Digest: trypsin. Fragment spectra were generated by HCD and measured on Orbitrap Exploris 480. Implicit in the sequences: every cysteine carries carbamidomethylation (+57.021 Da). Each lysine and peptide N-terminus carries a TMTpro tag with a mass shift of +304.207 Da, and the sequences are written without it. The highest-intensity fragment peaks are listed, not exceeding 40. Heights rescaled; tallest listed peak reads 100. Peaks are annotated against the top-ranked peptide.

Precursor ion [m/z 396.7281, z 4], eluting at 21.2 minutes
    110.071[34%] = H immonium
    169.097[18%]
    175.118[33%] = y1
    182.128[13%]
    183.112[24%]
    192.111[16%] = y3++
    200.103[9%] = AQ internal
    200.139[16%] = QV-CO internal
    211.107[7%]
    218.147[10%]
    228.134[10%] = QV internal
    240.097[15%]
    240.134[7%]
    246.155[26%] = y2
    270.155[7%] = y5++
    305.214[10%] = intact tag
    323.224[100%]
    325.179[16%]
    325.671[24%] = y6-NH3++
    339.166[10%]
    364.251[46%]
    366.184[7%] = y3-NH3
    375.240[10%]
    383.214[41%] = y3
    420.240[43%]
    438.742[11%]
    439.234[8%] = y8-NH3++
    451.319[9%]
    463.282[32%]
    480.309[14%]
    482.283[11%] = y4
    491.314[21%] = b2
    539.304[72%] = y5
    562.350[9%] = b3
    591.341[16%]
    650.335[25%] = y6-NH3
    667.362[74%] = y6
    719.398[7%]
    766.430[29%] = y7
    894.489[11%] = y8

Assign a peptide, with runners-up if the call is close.
VSAQQVQGVHAR, probability 99%

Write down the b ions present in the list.
b2 and b3.